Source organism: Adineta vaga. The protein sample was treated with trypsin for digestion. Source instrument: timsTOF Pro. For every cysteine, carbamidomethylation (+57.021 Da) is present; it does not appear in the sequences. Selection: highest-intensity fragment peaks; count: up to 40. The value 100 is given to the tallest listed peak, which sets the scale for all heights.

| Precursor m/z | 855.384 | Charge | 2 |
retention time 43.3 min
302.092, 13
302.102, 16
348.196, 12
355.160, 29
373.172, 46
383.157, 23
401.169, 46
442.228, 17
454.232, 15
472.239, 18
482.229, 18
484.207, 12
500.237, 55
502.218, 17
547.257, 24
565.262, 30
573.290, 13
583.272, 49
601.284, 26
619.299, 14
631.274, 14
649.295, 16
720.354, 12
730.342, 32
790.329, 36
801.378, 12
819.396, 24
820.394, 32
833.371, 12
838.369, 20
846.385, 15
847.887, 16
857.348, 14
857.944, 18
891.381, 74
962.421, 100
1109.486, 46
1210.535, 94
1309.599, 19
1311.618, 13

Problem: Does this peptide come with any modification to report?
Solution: None to report.

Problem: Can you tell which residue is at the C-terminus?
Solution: R, arginine.

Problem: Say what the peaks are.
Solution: y(4) at 547.257 | y(6) +NE at 790.329 | y(7) +T at 891.381 | y(8) +A at 962.421 | y(9) +F at 1109.486 | y(10) +T at 1210.535 | y(11) +V at 1309.599 | b(3) +EGD at 302.102 | b(4) +V at 401.169 | b(5) +V at 500.237 | b(6) +T at 601.284 | b(8) +FA at 819.396 | b(4)-H2O at 383.157 | b(5)-H2O at 482.229 | b(6)-H2O at 583.272 | b(7)-H2O at 730.342 | b(8)-H2O at 801.378 | a(4) at 373.172 | a(5) at 472.239 | a(6) at 573.290 | precursor-H2O++ at 846.385

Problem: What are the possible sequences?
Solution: EGDVVTFATNEENER
Match confidence: confident

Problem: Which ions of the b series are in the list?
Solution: b3, b4, b5, b6 and b8.